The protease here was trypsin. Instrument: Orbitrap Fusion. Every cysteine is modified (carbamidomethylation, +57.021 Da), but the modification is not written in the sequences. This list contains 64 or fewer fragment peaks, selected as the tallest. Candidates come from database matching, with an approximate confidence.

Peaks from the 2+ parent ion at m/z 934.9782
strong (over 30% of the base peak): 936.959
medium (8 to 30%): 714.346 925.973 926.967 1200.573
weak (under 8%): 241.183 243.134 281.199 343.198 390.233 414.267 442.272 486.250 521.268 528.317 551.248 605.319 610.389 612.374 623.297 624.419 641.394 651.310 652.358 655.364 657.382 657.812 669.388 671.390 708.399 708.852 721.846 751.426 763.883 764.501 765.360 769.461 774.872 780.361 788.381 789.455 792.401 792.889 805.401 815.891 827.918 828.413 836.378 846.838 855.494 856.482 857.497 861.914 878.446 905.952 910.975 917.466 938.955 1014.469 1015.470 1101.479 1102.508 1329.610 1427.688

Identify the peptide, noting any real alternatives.
LTAGVNIVSPEHGQTSMK
Probability correct: 99%

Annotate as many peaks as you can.
343.198 [b4+]; 442.272 [b5+]; 551.248 [y10++]; 641.394 [a7+]; 651.310 [y6+]; 652.358 [b7-NH3+]; 669.388 [b7+]; 714.346 [y13++]; 751.426 [b8-NH3+]; 763.883 [y14++]; 788.381 [y7+]; 792.401 [y15++]; 827.918 [y16++]; 828.413 [y16++ 13C]; 855.494 [b9+]; 861.914 [b17++]; 878.446 [y17++]; 925.973 [p-H2O++]; 1014.469 [y9+]; 1015.470 [y9+ 13C]; 1101.479 [y10+]; 1200.573 [y11+]; 1427.688 [y13+]

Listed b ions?
b4, b5, b7, b9 and b17.

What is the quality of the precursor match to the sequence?
Theoretical m/z = 934.9804, thus error = -2.3 ppm.